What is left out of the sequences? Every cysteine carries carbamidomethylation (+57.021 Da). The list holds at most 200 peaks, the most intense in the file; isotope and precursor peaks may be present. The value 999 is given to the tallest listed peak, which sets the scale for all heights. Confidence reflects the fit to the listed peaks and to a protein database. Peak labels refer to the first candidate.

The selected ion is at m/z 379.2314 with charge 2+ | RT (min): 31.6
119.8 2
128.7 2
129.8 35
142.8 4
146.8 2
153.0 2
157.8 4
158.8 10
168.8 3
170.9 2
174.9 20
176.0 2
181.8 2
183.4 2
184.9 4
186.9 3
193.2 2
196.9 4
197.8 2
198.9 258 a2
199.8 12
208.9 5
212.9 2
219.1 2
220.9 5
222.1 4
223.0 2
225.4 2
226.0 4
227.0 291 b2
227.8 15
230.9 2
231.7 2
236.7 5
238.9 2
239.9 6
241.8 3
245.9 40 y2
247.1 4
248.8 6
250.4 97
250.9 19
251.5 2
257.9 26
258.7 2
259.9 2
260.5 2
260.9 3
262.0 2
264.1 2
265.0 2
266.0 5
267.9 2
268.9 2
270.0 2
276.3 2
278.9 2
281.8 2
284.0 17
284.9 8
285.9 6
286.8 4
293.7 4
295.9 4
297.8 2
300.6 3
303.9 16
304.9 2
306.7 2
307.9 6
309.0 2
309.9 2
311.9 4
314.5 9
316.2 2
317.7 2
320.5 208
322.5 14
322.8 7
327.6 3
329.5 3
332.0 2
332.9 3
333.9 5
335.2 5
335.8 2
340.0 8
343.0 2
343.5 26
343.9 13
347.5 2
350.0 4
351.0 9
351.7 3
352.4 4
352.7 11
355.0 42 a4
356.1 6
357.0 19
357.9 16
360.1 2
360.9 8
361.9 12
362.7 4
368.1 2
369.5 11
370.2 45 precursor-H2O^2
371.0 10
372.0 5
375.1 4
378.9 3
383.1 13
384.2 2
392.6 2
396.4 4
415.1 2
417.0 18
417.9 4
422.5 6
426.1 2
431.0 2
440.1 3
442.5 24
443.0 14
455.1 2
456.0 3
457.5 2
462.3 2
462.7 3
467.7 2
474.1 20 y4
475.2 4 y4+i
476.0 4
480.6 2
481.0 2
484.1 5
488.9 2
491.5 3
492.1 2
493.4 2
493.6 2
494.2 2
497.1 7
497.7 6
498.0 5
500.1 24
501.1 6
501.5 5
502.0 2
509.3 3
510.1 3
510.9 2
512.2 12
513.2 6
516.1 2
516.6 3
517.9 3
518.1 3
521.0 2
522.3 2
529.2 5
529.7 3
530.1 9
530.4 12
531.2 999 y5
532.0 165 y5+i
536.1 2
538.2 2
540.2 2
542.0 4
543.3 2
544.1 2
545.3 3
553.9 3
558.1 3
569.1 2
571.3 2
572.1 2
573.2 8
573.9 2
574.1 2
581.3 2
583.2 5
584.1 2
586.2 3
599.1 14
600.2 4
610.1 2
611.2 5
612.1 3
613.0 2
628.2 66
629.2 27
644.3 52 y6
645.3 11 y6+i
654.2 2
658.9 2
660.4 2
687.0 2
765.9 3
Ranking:
1) LLGVEAR, probability 0.95
Chemical formula: C33H60N10O10 | Calculated monoisotopic mass: 756.4494 Da | Mass error: -1.5 ppm | Share of listed intensity explained: 59% | Bond coverage: 4 of 6 | Order not fixed by the main ion series: V4-E5, A6-R7

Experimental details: Taxonomy: Rhizobium cf. leguminosarum. Recorded for this sample: material: whole cell lysate; treatment: sulfoquinovose. Protein cleavage by trypsin. Acquisition details: instrument LTQ Orbitrap Elite, fragmentation CID. Fragments were measured at unit resolution, so match them within 0.5 m/z.